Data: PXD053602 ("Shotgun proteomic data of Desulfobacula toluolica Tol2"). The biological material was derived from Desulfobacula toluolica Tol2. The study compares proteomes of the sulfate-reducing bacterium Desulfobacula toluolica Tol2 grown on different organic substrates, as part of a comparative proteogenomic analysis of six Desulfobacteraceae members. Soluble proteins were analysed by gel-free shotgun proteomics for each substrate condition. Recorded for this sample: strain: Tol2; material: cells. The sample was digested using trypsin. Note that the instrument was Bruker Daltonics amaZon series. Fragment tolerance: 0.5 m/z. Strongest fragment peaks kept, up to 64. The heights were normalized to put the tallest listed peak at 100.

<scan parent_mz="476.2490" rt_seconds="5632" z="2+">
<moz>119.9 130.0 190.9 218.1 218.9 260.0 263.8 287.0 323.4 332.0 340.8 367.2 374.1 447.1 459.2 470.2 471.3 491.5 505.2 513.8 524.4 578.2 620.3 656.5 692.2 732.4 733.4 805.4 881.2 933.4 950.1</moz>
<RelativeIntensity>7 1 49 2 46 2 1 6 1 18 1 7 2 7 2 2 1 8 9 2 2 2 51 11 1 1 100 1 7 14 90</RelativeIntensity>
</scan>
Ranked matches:
* AFLDMNLK [99%]
Molecular formula: C43H70N10O12S
Mass error: -6.4 ppm
Share of listed intensity explained: 66%
Backbone bonds with an ion: 6 of 7
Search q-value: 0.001
Measured neutral mass: 950.483 Da
Peak labels:
  119.9 immonium F
  190.9 a2+
  218.9 b2+
  332.0 b3+
  367.2 y6++
  447.1 b4+
  505.2 y4+
  578.2 b5+
  620.3 y5+
  692.2 b6+
  733.4 y6+
  805.4 b7+